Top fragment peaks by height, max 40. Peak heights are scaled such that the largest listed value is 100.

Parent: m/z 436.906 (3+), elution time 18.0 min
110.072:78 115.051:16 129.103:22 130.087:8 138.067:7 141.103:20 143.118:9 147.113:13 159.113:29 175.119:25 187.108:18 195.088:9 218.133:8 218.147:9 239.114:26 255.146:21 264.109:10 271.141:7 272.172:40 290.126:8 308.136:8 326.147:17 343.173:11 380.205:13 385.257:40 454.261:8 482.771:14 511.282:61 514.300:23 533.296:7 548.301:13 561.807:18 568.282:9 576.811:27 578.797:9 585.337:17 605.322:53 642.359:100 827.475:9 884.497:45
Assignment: VSTHK(gg)GAELPR
ID confidence: confident
Modified residues: a diglycine remnant of ubiquitin on K5
Molecular formula: C55H93N19O18
Theoretical neutral mass: 1307.6946 Da
Share of listed intensity explained: 72%
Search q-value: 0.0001
From protein: Protein ecdysoneless homolog (ECD, O95905)
Protein positions: 464-474
Protein's organism: Homo sapiens
Observed mass: 1307.696 Da
Fragment annotation:
110.072 78 immonium H
115.051 16 unassigned
129.103 22 unassigned
130.087 8 unassigned
138.067 7 unassigned
141.103 20 unassigned
143.118 9 unassigned
147.113 13 unassigned
159.113 29 a2
175.119 25 y1
187.108 18 b2
195.088 9 unassigned
218.133 8 unassigned
218.147 9 unassigned
239.114 26 int TH
255.146 21 y2-17
264.109 10 unassigned
271.141 7 unassigned
272.172 40 y2
290.126 8 unassigned
308.136 8 int STH-18
326.147 17 int STH
343.173 11 unassigned
380.205 13 int HK(gg)
385.257 40 y3
454.261 8 unassigned
482.771 14 unassigned
511.282 61 y8^2+
514.300 23 y4
533.296 7 unassigned
548.301 13 unassigned
561.807 18 y9^2+
568.282 9 int STHK(gg)
576.811 27 unassigned
578.797 9 unassigned
585.337 17 y5
605.322 53 y10^2+
642.359 100 y6
827.475 9 unassigned
884.497 45 y7

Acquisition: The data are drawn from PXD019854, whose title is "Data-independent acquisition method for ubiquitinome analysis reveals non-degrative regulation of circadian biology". The sample under study is from Homo sapiens. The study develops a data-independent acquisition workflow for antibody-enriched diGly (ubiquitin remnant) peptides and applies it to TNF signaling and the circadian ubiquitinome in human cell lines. Conditions of this sample: strain: U2OS; material: cells; treatment: MG132 (proteasome inhibitor); dose: 10 µM; time: 4 h; medium: DMEM with 10% fetal bovine serum; extract: diGly (K-ε-GG) antibody enrichment; fraction: pool P1. Protease: trypsin. Measured on Q Exactive (HCD).